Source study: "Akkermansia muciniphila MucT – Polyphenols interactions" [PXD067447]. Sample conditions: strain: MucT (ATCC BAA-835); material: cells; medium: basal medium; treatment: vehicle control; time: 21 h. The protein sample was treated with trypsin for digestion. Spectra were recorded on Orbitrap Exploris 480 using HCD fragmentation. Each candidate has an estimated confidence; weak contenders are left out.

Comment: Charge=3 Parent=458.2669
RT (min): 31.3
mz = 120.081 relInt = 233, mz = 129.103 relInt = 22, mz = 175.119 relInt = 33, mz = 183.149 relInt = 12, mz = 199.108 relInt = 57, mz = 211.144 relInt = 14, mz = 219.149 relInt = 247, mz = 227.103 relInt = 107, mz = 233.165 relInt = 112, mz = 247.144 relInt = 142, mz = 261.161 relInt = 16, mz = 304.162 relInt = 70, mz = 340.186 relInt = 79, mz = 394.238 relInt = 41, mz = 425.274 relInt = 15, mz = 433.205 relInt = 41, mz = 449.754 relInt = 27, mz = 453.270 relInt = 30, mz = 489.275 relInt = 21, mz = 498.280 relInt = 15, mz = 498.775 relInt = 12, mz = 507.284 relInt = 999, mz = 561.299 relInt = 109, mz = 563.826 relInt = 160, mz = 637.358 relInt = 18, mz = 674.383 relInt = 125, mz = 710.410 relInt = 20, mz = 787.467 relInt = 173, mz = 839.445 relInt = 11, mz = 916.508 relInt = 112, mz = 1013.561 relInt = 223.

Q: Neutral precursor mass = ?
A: Taking the proton mass 1.00728 off the m/z and then multiplying by 3 gives 1371.779 Da.

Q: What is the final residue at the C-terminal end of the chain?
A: Residue: arginine (R).

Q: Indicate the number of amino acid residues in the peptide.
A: Residue count: 11.

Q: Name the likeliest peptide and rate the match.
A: VFIPELLKEER 99%

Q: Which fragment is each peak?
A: y8^2 = 507.28, a2 = 219.15, F immonium = 120.08, y8 = 1013.56, y6 = 787.47, y9^2 = 563.83, b2 = 247.14, y5 = 674.38, int. FI-CO = 233.17, y7 = 916.51, y4 = 561.30, int. PE = 227.10, int. IPE = 340.19, y2 = 304.16, int. PE-CO = 199.11, y6^2 = 394.24, y3 = 433.21, y1 = 175.12, int. IPEL = 453.27, y7-H2O^2 = 449.75, int. PELLKE = 710.41, y10^2 = 637.36, int. FI = 261.16, y8-H2O^2 = 498.28, int. IP = 211.14, int. IP-CO = 183.15, y8-NH3^2 = 498.78

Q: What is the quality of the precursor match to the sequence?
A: The error is +1.9 ppm relative to the theoretical m/z of 458.2660.

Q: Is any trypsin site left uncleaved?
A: After K8; 1 in total.

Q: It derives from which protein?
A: Glycosyl transferase family 8 (Amuc_0753, B2UQ54), residues 97 to 107.

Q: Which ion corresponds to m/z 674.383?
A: m/z 674.383 is identified as y5, representing the last 5 residues (LKEER), charge 1+.